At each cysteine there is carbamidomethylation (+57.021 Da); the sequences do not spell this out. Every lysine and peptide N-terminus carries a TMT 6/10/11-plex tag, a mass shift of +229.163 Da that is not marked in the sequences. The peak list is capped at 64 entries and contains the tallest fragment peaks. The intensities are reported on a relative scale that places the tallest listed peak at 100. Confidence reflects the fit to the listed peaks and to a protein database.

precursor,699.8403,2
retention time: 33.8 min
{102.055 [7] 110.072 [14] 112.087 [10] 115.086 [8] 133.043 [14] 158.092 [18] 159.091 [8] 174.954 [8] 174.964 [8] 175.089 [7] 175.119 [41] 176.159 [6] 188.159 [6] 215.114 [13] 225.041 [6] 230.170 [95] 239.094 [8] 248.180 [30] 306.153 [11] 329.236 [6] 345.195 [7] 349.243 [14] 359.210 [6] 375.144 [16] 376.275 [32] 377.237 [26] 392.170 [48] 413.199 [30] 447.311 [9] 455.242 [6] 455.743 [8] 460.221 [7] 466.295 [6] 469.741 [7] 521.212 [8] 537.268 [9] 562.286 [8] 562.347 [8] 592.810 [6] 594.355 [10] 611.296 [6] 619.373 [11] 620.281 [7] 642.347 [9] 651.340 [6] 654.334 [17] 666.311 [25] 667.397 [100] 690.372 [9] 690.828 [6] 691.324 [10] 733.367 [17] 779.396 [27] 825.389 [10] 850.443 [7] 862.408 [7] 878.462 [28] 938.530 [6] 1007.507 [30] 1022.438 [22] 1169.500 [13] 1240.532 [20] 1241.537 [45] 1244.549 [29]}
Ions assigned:
102.055: imm E
112.087: imm R-NH3
133.043: imm C(cam)
158.092: y1-NH3
175.119: y1
215.114: y2-NH3
230.170: cleaved tag
349.243: a1
375.144: y3-NH3
377.237: b1
392.170: y3
521.212: y4
537.268: b2
620.281: y5
666.311: b3
690.828: precursor-H2O^2+
691.324: precursor-NH3^2+
733.367: y6
779.396: b4
862.408: y7
878.462: b5
1007.507: b6
1022.438: y8
Best candidate: FCELVECGR (99%)
Mods: only the fixed ones; Formula: C56[13C]4H96N15[15N]O18S2; Monoisotopic mass: 1397.6634 Da; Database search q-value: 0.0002

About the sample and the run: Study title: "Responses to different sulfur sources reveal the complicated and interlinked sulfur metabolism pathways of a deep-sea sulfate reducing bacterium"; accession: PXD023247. Sample source (organism): Oceanidesulfovibrio marinus. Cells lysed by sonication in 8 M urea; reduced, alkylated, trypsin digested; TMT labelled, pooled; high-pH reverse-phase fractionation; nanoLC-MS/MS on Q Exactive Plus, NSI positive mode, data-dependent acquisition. Experimental condition: run type: fraction series; strain: CS1; material: cells. For digestion, trypsin was used. Acquired on Q Exactive Plus with HCD.